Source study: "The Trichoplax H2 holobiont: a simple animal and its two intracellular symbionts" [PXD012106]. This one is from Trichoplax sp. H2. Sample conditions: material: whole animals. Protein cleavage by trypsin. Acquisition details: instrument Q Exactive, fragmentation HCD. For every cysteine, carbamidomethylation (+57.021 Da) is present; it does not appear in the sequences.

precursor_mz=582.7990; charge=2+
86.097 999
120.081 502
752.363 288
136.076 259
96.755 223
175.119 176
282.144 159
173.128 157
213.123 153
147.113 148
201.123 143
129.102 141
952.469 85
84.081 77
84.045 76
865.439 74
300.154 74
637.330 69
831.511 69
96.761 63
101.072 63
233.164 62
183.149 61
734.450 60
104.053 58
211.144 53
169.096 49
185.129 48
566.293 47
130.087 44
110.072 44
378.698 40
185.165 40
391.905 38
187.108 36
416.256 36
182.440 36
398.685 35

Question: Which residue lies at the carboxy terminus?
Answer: R (arginine).

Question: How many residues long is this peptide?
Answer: The peptide is 10 residues long.

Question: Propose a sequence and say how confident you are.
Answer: (ac)-AVSLDAYLDR (firm, 99%)

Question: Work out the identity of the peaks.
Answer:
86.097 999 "immonium L/I"
120.081 502 "none"
752.363 288 "y6"
136.076 259 "immonium Y"
96.755 223 "none"
175.119 176 "y1"
282.144 159 "b3-H2O"
173.128 157 "int. SL-CO"
213.123 153 "b2"
147.113 148 "none"
201.123 143 "int. SL"
129.102 141 "none"
952.469 85 "y8"
84.081 77 "none"
84.045 76 "none"
865.439 74 "y7"
300.154 74 "b3"
637.330 69 "y5"
831.511 69 "none"
96.761 63 "none"
101.072 63 "none"
233.164 62 "none"
183.149 61 "none"
734.450 60 "none"
104.053 58 "none"
211.144 53 "none"
169.096 49 "int. VS-H2O"
185.129 48 "a2"
566.293 47 "y4"
130.087 44 "none"
110.072 44 "none"
378.698 40 "none"
185.165 40 "none"
391.905 38 "none"
187.108 36 "int. VS"
416.256 36 "none"
182.440 36 "none"
398.685 35 "none"

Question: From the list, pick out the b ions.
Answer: b2 and b3.

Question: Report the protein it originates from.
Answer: Ubiquitin carboxyl-terminal hydrolase (TRIADDRAFT_50430, B3S034, Trichoplax adhaerens), residues 2 to 11.

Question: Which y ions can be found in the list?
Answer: y1, y4, y5, y6, y7 and y8.